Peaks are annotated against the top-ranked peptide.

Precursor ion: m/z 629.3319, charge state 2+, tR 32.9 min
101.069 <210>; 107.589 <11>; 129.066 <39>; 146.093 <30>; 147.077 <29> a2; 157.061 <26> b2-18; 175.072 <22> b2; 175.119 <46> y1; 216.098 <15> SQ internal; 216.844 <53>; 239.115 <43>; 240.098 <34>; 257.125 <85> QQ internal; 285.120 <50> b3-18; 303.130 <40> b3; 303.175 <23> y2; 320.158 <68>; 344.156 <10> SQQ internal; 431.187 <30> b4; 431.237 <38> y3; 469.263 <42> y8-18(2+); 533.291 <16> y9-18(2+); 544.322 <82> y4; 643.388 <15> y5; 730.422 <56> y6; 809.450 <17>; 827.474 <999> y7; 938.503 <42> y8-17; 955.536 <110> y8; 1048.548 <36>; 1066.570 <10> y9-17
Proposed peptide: SSQQPSVIQQR
Confidence: high
Theoretical neutral mass: 1256.6473 Da
Explained intensity: 77%
Cleavages seen: 9 of 10
Observed mass: 1256.649 Da
Residues whose order the peaks leave open: none

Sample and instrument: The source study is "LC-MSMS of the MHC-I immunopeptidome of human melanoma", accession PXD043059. Sampled organism(s): Homo sapiens. No protease was used to prepare these peptides. Source instrument: orbitrap.